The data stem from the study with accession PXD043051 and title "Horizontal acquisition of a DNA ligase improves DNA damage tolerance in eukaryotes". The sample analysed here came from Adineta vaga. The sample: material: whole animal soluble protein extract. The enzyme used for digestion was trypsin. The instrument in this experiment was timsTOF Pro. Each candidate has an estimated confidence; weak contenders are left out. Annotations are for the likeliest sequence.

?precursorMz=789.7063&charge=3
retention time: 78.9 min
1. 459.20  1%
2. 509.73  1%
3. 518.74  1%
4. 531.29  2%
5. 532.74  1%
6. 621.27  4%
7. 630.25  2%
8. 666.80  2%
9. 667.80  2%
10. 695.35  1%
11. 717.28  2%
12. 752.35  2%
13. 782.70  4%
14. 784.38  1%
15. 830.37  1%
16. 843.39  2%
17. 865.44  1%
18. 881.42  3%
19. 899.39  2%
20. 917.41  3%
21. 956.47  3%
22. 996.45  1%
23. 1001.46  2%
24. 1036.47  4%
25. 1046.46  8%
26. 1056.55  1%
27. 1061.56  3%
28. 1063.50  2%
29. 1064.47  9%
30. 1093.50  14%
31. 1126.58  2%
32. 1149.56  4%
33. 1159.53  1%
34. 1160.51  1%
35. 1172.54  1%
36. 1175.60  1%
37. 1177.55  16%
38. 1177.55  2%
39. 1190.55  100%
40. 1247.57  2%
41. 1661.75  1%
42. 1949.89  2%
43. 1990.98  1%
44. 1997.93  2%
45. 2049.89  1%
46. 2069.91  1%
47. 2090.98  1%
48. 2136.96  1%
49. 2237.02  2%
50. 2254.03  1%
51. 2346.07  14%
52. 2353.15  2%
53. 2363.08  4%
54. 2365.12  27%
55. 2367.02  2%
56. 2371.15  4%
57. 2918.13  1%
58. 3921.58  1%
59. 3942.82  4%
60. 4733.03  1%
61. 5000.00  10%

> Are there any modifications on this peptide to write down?
The answer is no.

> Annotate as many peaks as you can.
y10 (1190.55); y9 (1093.50); b9 (1064.47); b9-H2O (1046.46); a9 (1036.47); a10 (1149.56); y7 (881.42); b8 (917.41); b8-H2O (899.39); b10 (1177.55); b5 (630.25); b6 (717.28); y10-H2O (1172.54); b9++ (532.74); y5 (695.35); b7 (830.37); y8 (996.45); b10-H2O (1159.53); y18 (2090.98); b8++ (459.20)

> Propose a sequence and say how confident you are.
FESEHSISFIPPDGEFELMR
Match probability: 0.99

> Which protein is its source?
MHD domain-containing protein (EDS130_LOCUS17168, A0A814K3S5, Adineta ricciae), residues 293 to 312 (not unique: other genes encoding it, 2).

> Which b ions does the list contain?
b5, b6, b7, b8, b9 and b10.